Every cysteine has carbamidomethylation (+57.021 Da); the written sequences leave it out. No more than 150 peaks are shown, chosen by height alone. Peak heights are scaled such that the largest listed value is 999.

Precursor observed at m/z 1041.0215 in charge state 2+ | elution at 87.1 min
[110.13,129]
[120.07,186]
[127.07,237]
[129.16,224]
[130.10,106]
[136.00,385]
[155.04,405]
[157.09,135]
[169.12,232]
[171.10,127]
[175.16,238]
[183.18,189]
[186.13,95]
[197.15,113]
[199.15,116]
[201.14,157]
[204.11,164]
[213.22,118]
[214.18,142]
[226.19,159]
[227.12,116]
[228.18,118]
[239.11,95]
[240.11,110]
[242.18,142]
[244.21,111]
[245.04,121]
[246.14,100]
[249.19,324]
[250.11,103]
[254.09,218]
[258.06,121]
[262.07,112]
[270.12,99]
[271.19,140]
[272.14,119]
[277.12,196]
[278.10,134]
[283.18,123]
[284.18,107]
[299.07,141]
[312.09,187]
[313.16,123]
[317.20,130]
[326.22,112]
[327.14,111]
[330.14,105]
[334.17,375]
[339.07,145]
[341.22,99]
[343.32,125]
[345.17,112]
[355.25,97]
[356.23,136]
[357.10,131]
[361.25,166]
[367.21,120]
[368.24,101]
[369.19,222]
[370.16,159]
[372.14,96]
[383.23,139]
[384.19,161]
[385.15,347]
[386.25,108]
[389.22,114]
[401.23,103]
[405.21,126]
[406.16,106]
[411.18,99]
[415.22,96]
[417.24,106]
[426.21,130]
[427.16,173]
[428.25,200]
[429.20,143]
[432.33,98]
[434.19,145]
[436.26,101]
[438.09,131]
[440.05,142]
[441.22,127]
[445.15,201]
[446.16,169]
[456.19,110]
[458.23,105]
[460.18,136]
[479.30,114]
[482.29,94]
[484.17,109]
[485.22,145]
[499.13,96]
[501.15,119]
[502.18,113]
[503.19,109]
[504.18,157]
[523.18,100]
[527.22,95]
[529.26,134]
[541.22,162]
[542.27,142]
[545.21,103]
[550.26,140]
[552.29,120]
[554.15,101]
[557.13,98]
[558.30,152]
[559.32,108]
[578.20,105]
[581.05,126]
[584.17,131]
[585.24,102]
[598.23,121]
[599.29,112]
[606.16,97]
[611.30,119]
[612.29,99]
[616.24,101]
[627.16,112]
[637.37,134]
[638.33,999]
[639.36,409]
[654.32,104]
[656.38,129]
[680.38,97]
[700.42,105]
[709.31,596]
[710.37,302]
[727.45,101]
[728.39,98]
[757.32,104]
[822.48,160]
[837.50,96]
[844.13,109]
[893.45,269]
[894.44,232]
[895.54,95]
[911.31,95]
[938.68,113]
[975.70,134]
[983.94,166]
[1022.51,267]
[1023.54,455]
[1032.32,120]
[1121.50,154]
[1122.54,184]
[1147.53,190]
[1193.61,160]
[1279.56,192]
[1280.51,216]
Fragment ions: nothing assigned
Likeliest peptide: no confident match
Measured neutral mass: 2080.028 Da

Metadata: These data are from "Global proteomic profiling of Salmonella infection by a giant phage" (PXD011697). The sample analysed here came from Salmonella phage SPN3US. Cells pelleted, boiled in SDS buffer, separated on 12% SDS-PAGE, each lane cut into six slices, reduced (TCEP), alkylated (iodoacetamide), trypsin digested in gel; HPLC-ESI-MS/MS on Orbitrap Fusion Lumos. Conditions of this sample: material: cells; medium: M9CA medium with glucose. Protease for the digest: trypsin. Mass spectrometer used: Orbitrap Fusion Lumos. Fragment tolerance: 0.5 m/z.